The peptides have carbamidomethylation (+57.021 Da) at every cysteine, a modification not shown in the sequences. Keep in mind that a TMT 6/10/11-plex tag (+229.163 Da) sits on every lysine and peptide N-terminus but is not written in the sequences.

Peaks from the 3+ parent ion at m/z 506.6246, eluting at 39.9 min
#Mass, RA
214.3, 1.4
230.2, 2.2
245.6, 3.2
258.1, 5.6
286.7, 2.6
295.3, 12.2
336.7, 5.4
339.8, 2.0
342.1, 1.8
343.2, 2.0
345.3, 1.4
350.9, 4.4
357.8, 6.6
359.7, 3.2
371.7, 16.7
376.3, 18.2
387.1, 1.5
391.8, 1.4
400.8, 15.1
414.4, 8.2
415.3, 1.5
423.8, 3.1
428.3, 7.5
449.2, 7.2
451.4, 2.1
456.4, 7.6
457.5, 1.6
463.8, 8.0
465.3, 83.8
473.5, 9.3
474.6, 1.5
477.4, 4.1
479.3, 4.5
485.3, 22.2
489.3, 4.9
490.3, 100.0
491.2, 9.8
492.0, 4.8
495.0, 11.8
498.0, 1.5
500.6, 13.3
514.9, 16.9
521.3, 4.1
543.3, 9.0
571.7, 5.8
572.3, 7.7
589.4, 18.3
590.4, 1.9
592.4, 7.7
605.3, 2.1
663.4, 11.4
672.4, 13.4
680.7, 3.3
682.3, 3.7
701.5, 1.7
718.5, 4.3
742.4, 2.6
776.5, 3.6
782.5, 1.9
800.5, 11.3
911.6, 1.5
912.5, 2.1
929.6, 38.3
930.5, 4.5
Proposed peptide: LAEEQEVNK
P(correct): 99%
Theoretical neutral mass: 1516.8503 Da | Mass error: +1.1 ppm | Backbone bonds with an ion: 8 of 8 | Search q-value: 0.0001 | Observed mass: 1516.852 Da
Ion assignments:
y3++	295.3
b4++	336.7
b1	343.2
y4++	359.7
y1	376.3
b5++	400.8
b2	414.4
b2 iso1	415.3
y5++	423.8
b6++	465.3
y2	490.3
y2 iso1	491.2
p-H2O+++	500.6
b7++	514.9
b3	543.3
y3	589.4
y3 iso1	590.4
b4	672.4
y4	718.5
b5	800.5
b6-NH3	912.5
b6	929.6
b6 iso1	930.5

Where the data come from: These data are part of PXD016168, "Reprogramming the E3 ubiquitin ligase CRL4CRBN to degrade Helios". Sample: Homo sapiens. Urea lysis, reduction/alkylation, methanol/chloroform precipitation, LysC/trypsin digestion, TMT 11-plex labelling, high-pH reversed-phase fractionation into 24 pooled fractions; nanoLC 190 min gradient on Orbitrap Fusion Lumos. Enzymatic digestion was performed using trypsin. Spectra were acquired by CID fragmentation; the instrument was Orbitrap Fusion Lumos. Fragment masses are of low resolution, good to about 0.5 m/z.